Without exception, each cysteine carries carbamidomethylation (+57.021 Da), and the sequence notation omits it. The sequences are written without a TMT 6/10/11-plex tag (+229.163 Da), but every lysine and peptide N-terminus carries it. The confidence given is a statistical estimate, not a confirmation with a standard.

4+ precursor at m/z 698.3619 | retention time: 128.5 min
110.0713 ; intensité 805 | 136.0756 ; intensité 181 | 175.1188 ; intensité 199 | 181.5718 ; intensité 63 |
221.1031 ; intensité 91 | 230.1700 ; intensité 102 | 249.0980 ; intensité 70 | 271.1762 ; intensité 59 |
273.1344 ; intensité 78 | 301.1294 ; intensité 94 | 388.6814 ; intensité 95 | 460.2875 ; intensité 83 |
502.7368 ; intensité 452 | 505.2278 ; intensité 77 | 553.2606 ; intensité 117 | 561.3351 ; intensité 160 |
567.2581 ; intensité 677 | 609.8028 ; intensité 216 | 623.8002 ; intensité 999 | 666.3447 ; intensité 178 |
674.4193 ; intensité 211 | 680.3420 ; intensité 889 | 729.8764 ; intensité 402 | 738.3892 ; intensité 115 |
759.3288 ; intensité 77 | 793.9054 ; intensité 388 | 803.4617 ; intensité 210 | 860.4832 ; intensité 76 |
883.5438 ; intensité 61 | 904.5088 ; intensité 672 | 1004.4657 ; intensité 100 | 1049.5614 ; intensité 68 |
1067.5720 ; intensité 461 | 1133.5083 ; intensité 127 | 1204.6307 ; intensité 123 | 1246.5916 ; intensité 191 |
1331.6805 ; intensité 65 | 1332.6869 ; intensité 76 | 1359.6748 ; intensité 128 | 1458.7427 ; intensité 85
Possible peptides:
- CDRDLDELIVQHYTELTTAIR 0.99
Modifications: only the fixed ones | Elemental formula: C117[13C]4H197N32[15N]O40S | Explained intensity: 89% | Bonds covered: 15 of 20 | Protein match: Exocyst complex component 4 (Exoc4, O35382) | Position in protein: 54-74 | Taxon: Mus musculus | Measured neutral mass: 2789.418 Da
Assignments:
110.0713 → Imm-H
136.0756 → Imm-Y
175.1188 → y1
230.1700 → tag ion
271.1762 → y2-NH3
273.1344 → int HY-CO
301.1294 → int HY
388.6814 → b4^2+
460.2875 → y4
502.7368 → b6^2+
505.2278 → b2
561.3351 → y5
567.2581 → b7^2+
623.8002 → b8^2+
674.4193 → y6
680.3420 → b9^2+
729.8764 → b10^2+
759.3288 → b4-NH3
793.9054 → b11^2+
803.4617 → y7
904.5088 → y8
1004.4657 → b6
1049.5614 → y9-H2O
1067.5720 → y9
1133.5083 → b7
1204.6307 → y10
1246.5916 → b8
1331.6805 → a9
1332.6869 → y11
1359.6748 → b9
1458.7427 → b10

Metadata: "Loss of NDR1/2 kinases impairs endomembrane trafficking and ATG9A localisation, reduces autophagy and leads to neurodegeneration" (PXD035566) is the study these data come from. Species sampled: Mus musculus. Sample details: strain: C57BL/6J background; material: hippocampus; time: postnatal day 20; extract: total proteome (phospho-enrichment flow-through), high-pH reversed-phase fraction; tmt mix: 5 control and 5 Ndr1/2 double knockout hippocampi; fraction: high-pH fraction 4. Proteolytic enzyme: trypsin. Fragment spectra were generated by HCD and measured on Orbitrap Eclipse.